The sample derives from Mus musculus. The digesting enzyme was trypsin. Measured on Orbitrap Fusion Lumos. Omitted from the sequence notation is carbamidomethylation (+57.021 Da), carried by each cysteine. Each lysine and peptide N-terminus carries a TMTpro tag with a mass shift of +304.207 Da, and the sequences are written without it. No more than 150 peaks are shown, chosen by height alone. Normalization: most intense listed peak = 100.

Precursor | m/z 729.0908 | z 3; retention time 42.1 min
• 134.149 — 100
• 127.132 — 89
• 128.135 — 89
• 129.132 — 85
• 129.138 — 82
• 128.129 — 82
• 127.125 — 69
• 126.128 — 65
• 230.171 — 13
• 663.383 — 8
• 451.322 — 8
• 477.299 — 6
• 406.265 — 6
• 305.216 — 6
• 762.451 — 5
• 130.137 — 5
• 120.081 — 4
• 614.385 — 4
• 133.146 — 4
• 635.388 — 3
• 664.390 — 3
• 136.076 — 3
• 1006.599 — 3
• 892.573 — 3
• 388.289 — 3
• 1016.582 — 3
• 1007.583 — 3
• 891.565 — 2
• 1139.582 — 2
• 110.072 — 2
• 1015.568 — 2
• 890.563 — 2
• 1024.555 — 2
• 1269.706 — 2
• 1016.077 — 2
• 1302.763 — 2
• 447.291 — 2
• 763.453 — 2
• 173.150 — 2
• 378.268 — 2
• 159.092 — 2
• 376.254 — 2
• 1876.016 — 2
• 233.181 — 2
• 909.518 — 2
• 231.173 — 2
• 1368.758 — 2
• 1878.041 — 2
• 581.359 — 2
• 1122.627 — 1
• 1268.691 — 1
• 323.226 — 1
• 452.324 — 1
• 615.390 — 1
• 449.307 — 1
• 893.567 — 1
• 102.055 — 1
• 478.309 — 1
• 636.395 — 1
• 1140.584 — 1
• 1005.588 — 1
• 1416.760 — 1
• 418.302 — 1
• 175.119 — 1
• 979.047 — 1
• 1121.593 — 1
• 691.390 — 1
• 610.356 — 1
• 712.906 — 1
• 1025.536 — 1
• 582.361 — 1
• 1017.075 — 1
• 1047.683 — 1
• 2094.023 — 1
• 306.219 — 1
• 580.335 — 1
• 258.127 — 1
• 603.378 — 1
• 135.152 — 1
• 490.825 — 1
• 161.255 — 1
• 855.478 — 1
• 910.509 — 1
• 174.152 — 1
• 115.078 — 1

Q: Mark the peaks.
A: 451.322 y1 +K | 614.385 y2 +Y | 581.359 y4^2+ +DK | 406.265 b1 +T | 477.299 b2 +A | 663.383 b3 +W | 762.451 b4 +V | 909.518 b5 +F | 1024.555 b6 +D | 1139.582 b7 +D | 378.268 a1 | 449.307 a2 | 635.388 a3 | 258.127 AW internal | 120.081 imm. F | 136.076 imm. Y | 159.092 imm. W | 305.216 intact tag | 126.128 tag reporter | 127.125 tag reporter | 127.132 tag reporter | 128.129 tag reporter | 128.135 tag reporter | 129.132 tag reporter | 129.138 tag reporter | 130.137 tag reporter | 133.146 tag reporter | 134.149 tag reporter | 135.152 tag reporter | 306.219 intact tag isotope | 452.324 y1 isotope | 615.390 y2 isotope | 636.395 a3 isotope | 664.390 b3 isotope | 763.453 b4 isotope | 1140.584 b7 isotope

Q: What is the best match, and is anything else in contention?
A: TAWVFDDKYK 0.99